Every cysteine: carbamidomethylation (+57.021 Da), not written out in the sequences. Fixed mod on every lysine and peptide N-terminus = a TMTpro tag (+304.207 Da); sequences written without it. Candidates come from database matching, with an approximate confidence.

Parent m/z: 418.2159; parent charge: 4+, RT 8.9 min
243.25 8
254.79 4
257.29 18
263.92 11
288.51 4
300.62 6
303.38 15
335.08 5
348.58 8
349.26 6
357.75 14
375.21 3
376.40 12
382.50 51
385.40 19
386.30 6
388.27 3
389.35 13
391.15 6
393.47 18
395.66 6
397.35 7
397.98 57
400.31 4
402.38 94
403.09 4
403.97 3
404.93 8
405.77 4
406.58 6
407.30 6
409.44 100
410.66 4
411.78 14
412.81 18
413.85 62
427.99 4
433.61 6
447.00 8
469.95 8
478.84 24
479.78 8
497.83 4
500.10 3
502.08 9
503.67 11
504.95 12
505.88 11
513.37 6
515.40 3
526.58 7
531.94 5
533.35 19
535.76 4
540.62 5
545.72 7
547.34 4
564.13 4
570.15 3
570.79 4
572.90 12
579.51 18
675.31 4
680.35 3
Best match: AHSNPM(+15.99)ADHTLR
Probability: 99%
Chemical formula: C63[13C]7H113N21[15N]2O22S | Calculated mass: 1668.8327 Da | Error: +1.1 ppm | Matched intensity: 23% | Protein: tRNA (guanine-N(7)-)-methyltransferase (METTL1, Q9UBP6) | Location: 25-36 | Precursor neutral mass: 1668.834 Da | Stretches of unproven order: S3-N4, P5-D8, T10-R12
Interpreted peaks: 389.35 = y3, 263.92 = y4(2+), 478.84 = y8(2+), 579.51 = y10(2+), 376.40 = b1, 513.37 = b2, 257.29 = b2(2+), 572.90 = b8(2+), 357.75 = b4(2+) or y9(3+), 413.85 = prec-18(4+)

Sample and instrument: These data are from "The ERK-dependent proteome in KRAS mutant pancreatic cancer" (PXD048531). The sample derives from Homo sapiens. Sample conditions: material: cultured cells; health: pancreatic ductal adenocarcinoma (KRAS mutant); extract: total peptides (global proteome); multiplexed conditions: SCH772984 1 uM vs vehicle (DMSO), 1 h and 24 h; fraction: 8. Cleaved with trypsin. Instrument used: Orbitrap Fusion Lumos. Fragmentation used: CID. Fragments were measured at unit resolution, so match them within 0.5 m/z.